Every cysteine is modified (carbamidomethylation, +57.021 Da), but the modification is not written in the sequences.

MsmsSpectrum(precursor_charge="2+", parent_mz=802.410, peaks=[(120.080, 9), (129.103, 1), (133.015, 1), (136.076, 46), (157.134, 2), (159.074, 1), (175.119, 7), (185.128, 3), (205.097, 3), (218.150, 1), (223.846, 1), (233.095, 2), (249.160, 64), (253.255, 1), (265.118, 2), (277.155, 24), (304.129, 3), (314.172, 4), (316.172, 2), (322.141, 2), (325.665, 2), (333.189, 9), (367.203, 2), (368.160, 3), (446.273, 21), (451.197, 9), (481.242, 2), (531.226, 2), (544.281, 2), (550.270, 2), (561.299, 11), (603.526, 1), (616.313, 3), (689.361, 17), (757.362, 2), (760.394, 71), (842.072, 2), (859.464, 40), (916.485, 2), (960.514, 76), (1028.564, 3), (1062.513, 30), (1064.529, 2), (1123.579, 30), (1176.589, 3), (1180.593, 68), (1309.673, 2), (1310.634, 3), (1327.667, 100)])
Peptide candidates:
  YIFGYTVAQDISAR (99%)
Mods: none
Share of listed intensity explained: 87%
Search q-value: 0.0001
Protein match: Fumarylacetoacetate hydrolase domain-containing protein 2 isoform X2 (LOC113494914, A0A7E5VLT0)
Protein's organism: Trichoplusia ni
Order not fixed by the main ion series: Y1-I2, S12-A13
Peaks accounted for:
120.080 imm(F)
136.076 imm(Y)
175.119 y1
205.097 internal FG
249.160 a2
265.118 internal YT
277.155 b2
304.129 internal GYT-H2O
322.141 internal GYT
333.189 y3
368.160 internal FGY
446.273 y4
481.242 b4
561.299 y5
689.361 y6
760.394 y7
859.464 y8
960.514 y9
1123.579 y10
1180.593 y11
1310.634 y12-NH3
1327.667 y12

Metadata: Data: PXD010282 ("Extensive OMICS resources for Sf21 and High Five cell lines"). Species listed for the study: Spodoptera frugiperda and Trichoplusia ni. Sample conditions: strain: High Five; material: cells; extract: tryptic peptides, high pH reversed-phase prefractionated; method: MaxQuant Andromeda peak list, HCD FTMS. Protease used: trypsin. The software merged each recognised isotope cluster into one peak at charge 1.